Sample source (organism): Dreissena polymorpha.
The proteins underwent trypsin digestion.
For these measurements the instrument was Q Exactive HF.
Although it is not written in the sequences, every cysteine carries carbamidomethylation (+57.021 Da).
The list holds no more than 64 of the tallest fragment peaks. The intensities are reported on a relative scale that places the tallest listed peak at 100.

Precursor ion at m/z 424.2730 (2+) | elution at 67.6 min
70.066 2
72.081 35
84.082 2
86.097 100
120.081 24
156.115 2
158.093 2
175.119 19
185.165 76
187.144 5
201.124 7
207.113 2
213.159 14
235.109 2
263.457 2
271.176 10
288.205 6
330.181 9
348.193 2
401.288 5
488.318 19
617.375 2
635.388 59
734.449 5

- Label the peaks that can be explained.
    175.119 y1+ +R
  288.205 y2+ +I
  401.288 y3+ +I
  488.318 y4+ +S
  635.388 y5+ +F
  734.449 y6+ +V
  213.159 b2+ +LV
  158.093 y1-NH3+
  271.176 y2-NH3+
  617.375 y5-H2O+
  185.165 a2+
  201.124 internal SI
  207.113 internal FS-CO
  235.109 internal FS
  330.181 internal FSI-H2O
  348.193 internal FSI
  72.081 immonium V
  86.097 immonium L/I
  120.081 immonium F

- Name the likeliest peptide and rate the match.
  LVFSIIR
Probability correct: 0.98
Next best: none in contention

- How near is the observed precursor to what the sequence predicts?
  The m/z should be 424.2736 in theory, so the error is -1.5 ppm.

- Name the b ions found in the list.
  b2.

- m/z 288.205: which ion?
  Assignment for m/z 288.205: y2+, i.e. the last 2 residues (IR), charge 1+.